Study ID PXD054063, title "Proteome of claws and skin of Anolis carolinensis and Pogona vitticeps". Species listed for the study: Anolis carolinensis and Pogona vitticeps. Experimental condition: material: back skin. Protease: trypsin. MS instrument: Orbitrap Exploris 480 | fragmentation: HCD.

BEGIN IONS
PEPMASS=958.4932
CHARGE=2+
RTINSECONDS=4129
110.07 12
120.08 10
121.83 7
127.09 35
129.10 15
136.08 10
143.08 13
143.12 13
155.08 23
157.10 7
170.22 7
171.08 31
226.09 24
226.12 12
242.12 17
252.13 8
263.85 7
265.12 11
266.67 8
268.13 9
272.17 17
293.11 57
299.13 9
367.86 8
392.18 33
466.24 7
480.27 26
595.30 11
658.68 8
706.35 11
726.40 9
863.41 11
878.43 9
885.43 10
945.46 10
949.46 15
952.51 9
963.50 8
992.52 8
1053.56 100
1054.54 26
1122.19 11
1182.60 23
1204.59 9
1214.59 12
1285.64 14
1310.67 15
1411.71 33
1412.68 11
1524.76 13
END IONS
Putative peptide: YEVLTQEPFTLDHAPR
P(correct): 90%
Chemical formula: C87H130N22O27 | Calculated monoisotopic mass: 1914.9476 Da | Error: +12.7 ppm | Matched intensity: 46% | Backbone bonds with an ion: 9 of 15 | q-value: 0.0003 | Source protein: Titin (TTN, A0ABM5EUM0) | Taxon: Pogona vitticeps | Observed mass: 1914.972 Da
Annotated peaks: 110.07: imm H, 120.08: imm F, 136.08: imm Y, 265.12: a2, 272.17: y2, 293.11: b2, 392.18: b3, 480.27: y4, 595.30: y5, 706.35: y12 2+, 863.41: b7, 1053.56: y9, 1182.60: y10, 1310.67: y11, 1411.71: y12